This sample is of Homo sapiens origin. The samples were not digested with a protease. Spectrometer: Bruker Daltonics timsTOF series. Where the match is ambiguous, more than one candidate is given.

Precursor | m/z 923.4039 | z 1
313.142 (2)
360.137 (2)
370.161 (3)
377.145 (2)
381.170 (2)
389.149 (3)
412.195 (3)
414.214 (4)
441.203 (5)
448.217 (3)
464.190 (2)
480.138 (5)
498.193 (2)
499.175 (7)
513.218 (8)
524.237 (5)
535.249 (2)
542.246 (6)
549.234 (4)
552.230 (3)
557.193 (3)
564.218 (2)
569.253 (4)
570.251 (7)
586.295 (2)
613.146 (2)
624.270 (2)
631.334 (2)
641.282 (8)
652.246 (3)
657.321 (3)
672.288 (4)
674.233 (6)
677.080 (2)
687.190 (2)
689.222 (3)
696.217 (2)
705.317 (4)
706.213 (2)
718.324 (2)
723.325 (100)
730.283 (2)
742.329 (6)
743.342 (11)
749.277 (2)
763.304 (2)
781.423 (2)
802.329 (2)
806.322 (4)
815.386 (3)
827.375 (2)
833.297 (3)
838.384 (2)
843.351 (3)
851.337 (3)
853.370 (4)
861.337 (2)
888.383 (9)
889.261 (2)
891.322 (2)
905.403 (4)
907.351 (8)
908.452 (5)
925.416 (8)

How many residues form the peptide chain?
The peptide is 10 residues long.

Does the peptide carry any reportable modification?
No, none.

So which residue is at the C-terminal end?
Tyrosine, i.e. Y.

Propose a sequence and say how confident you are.
AEPGSAGATY
Estimated confidence: high, 99%

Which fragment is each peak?
y6 = 569.253 | y8 = 723.325 | b6 = 513.218 | b7 = 570.251 | b8 = 641.282 | b9 = 742.329 | y8-H2O = 705.317 | b7-H2O = 552.230 | a7 = 542.246 | precursor-H2O = 905.403 | internal-PGSAGA = 441.203

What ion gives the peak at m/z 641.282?
The identity of the m/z 641.282 peak is b8: the first 8 residues (AEPGSAGA), charge 1+.

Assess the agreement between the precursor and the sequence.
That is an error of -7.1 ppm, since the calculated m/z is 923.4105.

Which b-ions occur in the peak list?
b6, b7, b8 and b9.

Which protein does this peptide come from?
Tapasin-related protein (TAPBPL, Q9BX59), residues 371 to 380.